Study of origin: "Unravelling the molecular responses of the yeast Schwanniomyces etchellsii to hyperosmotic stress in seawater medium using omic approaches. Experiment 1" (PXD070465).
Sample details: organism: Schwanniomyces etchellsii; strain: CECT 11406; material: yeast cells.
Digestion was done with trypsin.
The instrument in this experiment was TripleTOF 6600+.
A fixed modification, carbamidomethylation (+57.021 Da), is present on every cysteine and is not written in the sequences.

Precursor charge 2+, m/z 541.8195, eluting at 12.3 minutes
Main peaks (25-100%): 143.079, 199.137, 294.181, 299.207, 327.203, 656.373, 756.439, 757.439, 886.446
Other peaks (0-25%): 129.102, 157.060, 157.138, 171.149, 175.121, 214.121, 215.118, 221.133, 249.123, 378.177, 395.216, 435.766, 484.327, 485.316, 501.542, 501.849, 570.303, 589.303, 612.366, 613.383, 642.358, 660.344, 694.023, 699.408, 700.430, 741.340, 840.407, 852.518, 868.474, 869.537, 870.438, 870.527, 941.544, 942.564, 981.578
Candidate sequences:
  AAAIGSQPIVR (0.99)
Modifications: none
Calculated mass: 1081.6244 Da
Precursor mass error: +0.1 ppm
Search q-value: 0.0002
Precursor neutral mass: 1081.624 Da
Residues whose order the peaks leave open: S6-Q7, P8-V10
Fragment matches: 143.079: b2, 175.121: y1, 214.121: b3, 299.207: a4, 327.203: b4, 484.327: y4, 699.408: y6, 756.439: y7, 869.537: y8